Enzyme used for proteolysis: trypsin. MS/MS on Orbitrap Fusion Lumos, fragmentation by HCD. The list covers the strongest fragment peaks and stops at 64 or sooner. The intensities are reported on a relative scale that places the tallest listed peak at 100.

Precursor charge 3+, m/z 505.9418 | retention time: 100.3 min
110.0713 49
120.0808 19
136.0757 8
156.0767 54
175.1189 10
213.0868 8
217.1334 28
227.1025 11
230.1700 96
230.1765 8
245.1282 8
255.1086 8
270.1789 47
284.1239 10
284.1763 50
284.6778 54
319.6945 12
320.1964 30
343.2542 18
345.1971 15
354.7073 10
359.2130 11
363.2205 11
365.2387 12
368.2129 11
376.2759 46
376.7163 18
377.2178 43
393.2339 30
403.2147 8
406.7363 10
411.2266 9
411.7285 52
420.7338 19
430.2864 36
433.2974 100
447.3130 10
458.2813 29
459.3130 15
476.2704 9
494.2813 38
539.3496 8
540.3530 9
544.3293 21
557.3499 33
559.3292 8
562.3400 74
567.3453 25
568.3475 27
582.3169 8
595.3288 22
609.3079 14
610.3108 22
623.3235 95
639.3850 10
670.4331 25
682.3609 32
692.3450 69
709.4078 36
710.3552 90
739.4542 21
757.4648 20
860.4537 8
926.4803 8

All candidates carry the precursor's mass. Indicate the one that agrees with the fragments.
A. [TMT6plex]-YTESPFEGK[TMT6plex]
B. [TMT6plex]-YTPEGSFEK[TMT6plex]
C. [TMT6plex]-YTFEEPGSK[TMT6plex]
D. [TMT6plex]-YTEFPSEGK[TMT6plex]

Option A, [TMT6plex]-YTESPFEGK[TMT6plex]. Matching the b and y ions to the spectrum gives 8 for A, 3 for B, 3 for C and 6 for D.

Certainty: very strong
Matched peaks: {"433.2974": "y2", "230.1700": "tag ion", "623.3235": "b3", "710.3552": "b4", "562.3400": "y3", "692.3450": "b4-H2O", "376.2759": "y1", "494.2813": "b2", "709.4078": "y4", "682.3609": "a4", "393.2339": "b1", "595.3288": "a3", "544.3293": "y3-H2O", "120.0808": "immonium F", "365.2387": "a1", "476.2704": "b2-H2O", "136.0757": "immonium Y"}